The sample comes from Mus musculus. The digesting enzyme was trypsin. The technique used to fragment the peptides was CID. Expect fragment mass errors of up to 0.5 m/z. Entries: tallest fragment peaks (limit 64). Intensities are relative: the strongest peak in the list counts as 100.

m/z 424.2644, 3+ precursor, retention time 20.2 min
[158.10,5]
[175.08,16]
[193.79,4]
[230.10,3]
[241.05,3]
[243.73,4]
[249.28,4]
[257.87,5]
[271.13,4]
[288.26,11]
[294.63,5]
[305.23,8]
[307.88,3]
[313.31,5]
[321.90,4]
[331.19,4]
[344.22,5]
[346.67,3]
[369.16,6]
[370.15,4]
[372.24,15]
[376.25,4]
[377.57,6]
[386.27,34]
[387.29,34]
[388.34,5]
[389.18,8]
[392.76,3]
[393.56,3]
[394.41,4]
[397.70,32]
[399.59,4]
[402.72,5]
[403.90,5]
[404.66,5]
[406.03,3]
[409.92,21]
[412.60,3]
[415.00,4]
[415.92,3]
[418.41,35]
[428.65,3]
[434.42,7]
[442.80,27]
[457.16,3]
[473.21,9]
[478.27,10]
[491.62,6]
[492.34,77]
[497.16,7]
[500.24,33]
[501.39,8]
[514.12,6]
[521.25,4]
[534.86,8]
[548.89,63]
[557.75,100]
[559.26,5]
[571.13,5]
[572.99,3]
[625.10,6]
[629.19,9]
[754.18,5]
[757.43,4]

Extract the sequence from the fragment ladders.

The precursor ion at m/z 424.2644 carries charge 3+, so its neutral mass is 1269.771 Da.

The y series goes from the C-terminus, and its starting value is water plus a proton (19.018):
y1 175.08: +156.06 = R
y2 288.26: +113.18 = L/I
y3 387.29: +99.03 = V
y4 500.24: +112.95 = L/I
y5 629.19: +128.95 = E
y6 757.43: +128.24 = Q
From: last y ion; to: whole peptide (MH+); difference: 513.35 = maybe F + H, or H + M(+15.99), or Q + R, after taking off the terminal +229.16; order not shown

From these steps alone: [gap 513.35]QELVLR. Mass does not tell L from I, so L stands for either.

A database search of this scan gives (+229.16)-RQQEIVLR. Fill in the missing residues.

Gap 513.35 -> (+229.16)-RQ (513.323)
The peptide's calculated mass is 1269.772 Da.

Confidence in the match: 0.98
Peaks accounted for: 175.08: y1, 288.26: y2, 387.29: y3, 500.24: y4, 629.19: y5, 757.43: y6, 442.80: b5++, 492.34: b6++, 548.89: b7++, 386.27: b1 or b4++, 418.41: p-H2O+++, 388.34: y3 13C, 501.39: y4 13C